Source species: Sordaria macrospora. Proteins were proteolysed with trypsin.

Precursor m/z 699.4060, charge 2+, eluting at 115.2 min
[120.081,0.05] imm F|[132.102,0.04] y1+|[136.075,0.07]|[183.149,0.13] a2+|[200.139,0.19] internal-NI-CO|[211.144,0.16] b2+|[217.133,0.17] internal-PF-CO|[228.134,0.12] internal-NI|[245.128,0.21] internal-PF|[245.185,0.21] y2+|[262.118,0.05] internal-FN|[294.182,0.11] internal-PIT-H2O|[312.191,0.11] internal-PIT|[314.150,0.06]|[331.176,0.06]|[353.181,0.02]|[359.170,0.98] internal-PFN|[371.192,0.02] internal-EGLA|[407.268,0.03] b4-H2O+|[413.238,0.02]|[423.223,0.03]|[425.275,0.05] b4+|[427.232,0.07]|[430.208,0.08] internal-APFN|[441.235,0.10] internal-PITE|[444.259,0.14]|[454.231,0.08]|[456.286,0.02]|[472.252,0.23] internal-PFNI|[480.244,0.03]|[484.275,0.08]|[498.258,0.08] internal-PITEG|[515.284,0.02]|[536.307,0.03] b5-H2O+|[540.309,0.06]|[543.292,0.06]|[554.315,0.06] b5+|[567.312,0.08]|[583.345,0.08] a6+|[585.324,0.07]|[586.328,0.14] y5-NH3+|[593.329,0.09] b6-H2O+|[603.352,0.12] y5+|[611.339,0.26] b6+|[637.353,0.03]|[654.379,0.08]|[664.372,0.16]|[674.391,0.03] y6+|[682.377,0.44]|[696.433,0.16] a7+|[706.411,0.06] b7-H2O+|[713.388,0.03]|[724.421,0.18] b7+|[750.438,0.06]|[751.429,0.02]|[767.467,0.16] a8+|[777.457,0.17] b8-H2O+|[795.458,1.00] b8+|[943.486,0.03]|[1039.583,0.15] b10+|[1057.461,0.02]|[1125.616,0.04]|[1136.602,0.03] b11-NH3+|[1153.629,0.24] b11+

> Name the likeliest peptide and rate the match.
1. LPITEGLAPFNIL (prob. 0.98)

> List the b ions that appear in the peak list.
b2, b4, b5, b6, b7, b8, b10 and b11.

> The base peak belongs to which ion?
m/z 795.458 is due to b8+, that is, the first 8 residues (LPITEGLA), charge 1+.

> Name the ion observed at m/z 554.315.
What appears at m/z 554.315 is b5+, namely the first 5 residues (LPITE), charge 1+.

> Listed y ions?
y1, y2, y5 and y6.